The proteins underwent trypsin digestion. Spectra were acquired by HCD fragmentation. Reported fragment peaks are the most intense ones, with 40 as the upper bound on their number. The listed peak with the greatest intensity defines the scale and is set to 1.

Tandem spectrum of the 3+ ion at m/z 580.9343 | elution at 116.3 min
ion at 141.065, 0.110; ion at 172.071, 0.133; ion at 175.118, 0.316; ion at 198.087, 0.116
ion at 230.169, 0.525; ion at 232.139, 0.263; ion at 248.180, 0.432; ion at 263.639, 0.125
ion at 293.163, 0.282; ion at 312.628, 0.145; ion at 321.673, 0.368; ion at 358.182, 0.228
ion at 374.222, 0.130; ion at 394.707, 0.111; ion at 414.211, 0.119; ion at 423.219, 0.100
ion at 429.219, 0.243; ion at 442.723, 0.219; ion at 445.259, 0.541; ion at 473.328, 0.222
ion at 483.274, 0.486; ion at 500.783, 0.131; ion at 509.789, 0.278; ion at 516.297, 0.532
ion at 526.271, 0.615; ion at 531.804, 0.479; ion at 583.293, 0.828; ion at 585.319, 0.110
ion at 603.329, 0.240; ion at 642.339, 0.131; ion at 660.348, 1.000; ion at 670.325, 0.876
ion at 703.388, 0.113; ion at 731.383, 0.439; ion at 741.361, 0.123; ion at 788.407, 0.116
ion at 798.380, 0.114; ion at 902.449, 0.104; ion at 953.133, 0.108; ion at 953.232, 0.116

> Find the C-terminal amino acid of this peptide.
It is arginine (R).

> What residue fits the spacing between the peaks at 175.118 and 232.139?
For a gap of 57.021, the match is glycine (G), with residue mass 57.021.

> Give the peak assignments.
- y1 +R, 175.12
- y2 +G, 232.14
- y6++, 312.63
- b2 +(+229.16)-GS, 374.22
- b3 +A, 445.26
- b4 +A, 516.30
- b5 +S, 603.33
- b6 +G, 660.35
- b7 +A, 731.38
- b8 +G, 788.41
- b10 +GG, 902.45
- y4-H3PO4, 358.18
- y5-H3PO4, 429.22
- y6-H3PO4, 526.27
- y6-H3PO4++, 263.64
- y7-H3PO4, 583.29
- y8-H3PO4, 670.33
- y9-H3PO4, 741.36
- y10-H3PO4, 798.38
- b5-H2O, 585.32
- b6-H2O, 642.34
- a7, 703.39
- int GGG, 172.07
- tag ion, 230.17

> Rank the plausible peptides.
(+229.16)-GSAASGAGGGASGPAGS(+79.97)GR (firm)

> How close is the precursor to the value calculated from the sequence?
By calculation the m/z is 580.9336, which means an error of +1.1 ppm.

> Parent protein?
Uncharacterized protein (CHLRE_01g020650v5, A0A2K3E639), residues 682 to 700.

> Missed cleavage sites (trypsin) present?
Zero.

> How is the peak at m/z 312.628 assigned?
m/z: 312.628 | Ion: y6++ | Description: the last 6 residues (PAGSGR), charge 2+